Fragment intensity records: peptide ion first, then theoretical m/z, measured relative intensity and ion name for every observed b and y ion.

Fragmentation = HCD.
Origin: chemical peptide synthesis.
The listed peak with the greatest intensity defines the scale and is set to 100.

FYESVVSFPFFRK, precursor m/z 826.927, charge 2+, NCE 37
147.113 6 y1
303.214 10 y2
311.139 67 b2
440.182 22 b3
527.214 11 b4
597.351 6 y4
694.404 71 y5
841.472 29 y6
928.504 99 y7
1027.572 100 y8
1126.641 28 y9
1213.673 52 y10
1342.715 49 y11

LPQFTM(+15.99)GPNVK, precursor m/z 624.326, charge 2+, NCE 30
147.113 10 y1
211.144 10 b2
246.181 3 y2
331.171 2 y6(2+)
339.203 5 b3
381.694 1 y7(2+)
457.277 3 y4
486.271 3 b4
514.298 9 y5
519.258 5 y9(2+)
567.784 100 y10(2+)
587.319 2 b5
661.334 5 y6
734.354 2 b6
762.381 11 y7
791.376 1 b7
909.450 17 y8
1002.471 2 b9
1037.508 11 y9
1101.540 2 b10
1134.561 2 y10

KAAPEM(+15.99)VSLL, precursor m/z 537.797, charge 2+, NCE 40
132.102 97 y1
200.139 11 b2
245.186 49 y2
249.140 8 b5(2+)
271.176 74 b3
322.657 63 b6(2+)
332.218 2 y3
368.229 14 b4
372.191 3 b7(2+)
415.707 13 b8(2+)
497.272 100 b5
644.307 96 b6
743.376 32 b7
830.408 25 b8
943.492 6 b9

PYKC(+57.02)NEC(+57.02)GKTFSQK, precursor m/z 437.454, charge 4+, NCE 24
147.113 11 y1
181.605 1 y3(2+)
195.113 1 b3(2+)
255.140 2 y4(2+)
261.123 5 b2
275.128 1 b4(2+)
275.171 2 y2
305.663 9 y5(2+)
319.160 1 y8(3+)
332.150 1 b5(2+)
362.203 20 y3
369.711 1 y6(2+)
379.832 5 b9(3+)
389.218 3 b3
396.671 5 b6(2+)
398.222 5 y7(2+)
413.515 12 b10(3+)
453.532 6 y11(3+)
462.537 4 b11(3+)
476.686 3 b7(2+)
478.237 24 y8(2+)
491.548 4 b12(3+)
496.231 28 y12(3+)
505.197 4 b8(2+)
509.272 23 y4
534.234 4 b13(3+)
542.758 6 y9(2+)
549.249 4 b4
550.585 100 y13(3+)
569.244 26 b9(2+)
599.780 5 y10(2+)
610.320 17 y5
619.768 2 b10(2+)
663.292 1 b5
679.795 21 y11(2+)
693.302 1 b11(2+)
736.818 3 b12(2+)
738.414 1 y6
743.842 2 y12(2+)
792.334 2 b6
795.436 2 y7
952.365 1 b7
955.467 1 y8
1009.387 1 b8

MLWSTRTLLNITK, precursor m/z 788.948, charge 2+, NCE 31
147.113 40 y1
245.132 28 b2
248.160 100 y2
361.245 22 y3
431.211 8 b3
438.723 2 b7(2+)
475.287 23 y4
495.265 5 b8(2+)
518.243 3 b4
551.807 7 b9(2+)
573.846 4 y10(2+)
588.372 11 y5
608.829 22 b10(2+)
665.371 8 b11(2+)
666.885 34 y11(2+)
701.456 3 y6
715.895 10 b12(2+)
723.427 11 y12(2+)
775.392 7 b6
802.503 4 y7
876.440 6 b7
958.604 3 y8
989.524 20 b8
1059.652 6 y9
1102.608 33 b9
1146.684 15 y10
1216.651 66 b10
1329.735 37 b11
1332.763 17 y11
1430.782 17 b12
1445.848 1 y12

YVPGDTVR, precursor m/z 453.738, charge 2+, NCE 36
175.119 20 y1
263.139 4 b2
274.187 4 y2
322.672 35 y6(2+)
375.235 35 y3
490.262 17 y4
547.283 81 y5
644.336 100 y6

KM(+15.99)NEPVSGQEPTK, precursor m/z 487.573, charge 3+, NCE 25
147.113 2 y1
248.160 1 y2
260.115 4 b4(2+)
276.138 1 b2
301.661 1 y5(2+)
308.642 31 b5(2+)
330.172 1 y6(2+)
345.213 10 y3
358.176 3 b6(2+)
373.688 13 y7(2+)
390.181 1 b3
401.692 5 b7(2+)
423.222 1 y8(2+)
430.203 1 b8(2+)
471.748 4 y9(2+)
474.256 4 y4
519.223 49 b4
558.753 1 b10(2+)
602.314 5 y5
616.276 21 b5
657.803 1 b12(2+)
659.336 19 y6
715.344 15 b6
746.368 100 y7
802.376 1 b7
845.436 4 y8
859.398 1 b8
942.489 1 y9
987.456 1 b9

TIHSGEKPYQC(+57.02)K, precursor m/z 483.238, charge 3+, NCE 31
147.113 8 y1
215.139 11 b2
307.143 13 y2
348.163 48 y5(2+)
352.198 22 b3
435.202 7 y3
439.230 5 b4
505.242 7 y8(2+)
548.758 54 y9(2+)
598.265 15 y4
617.288 100 y10(2+)
625.294 10 b6
673.830 3 y11(2+)
695.318 46 y5
1009.477 5 y8
1096.509 5 y9

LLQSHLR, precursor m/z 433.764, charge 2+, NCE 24
175.119 6 y1
227.175 24 b2
288.203 6 y2
320.680 19 y5(2+)
355.234 5 b3
377.222 34 y6(2+)
425.262 11 y3
442.266 1 b4
512.294 40 y4
579.325 2 b5
640.353 100 y5
692.409 2 b6
753.437 13 y6